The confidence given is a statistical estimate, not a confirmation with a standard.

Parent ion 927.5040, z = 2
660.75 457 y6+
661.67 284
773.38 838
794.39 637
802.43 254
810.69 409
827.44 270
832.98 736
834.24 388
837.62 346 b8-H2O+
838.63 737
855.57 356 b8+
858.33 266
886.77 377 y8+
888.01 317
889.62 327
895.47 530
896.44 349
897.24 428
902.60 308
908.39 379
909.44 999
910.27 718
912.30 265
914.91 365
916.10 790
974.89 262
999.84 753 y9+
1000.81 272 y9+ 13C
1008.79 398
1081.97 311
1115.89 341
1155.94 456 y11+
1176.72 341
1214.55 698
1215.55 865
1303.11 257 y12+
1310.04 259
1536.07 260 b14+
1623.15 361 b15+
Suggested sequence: SDVYSFGVLLLELVSGR, probability 99%
Chemical formula: C85H136N20O26; Mass error: -0.0 ppm; Backbone bonds with an ion: 7 of 16; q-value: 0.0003; Stretches of unproven order: S1-S5, G7-V8, E12-V14, G16-R17

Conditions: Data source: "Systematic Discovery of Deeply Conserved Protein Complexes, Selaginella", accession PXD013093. Material from Selaginella moellendorffii was analysed. Sample conditions: run type: fraction series; material: green tissue; extract: native protein extract, size exclusion chromatography; fraction: SEC fraction 26. Digestion was done with trypsin. The mass spectrometer was Orbitrap Fusion Lumos. Fragments were measured at unit resolution, so match them within 0.5 m/z.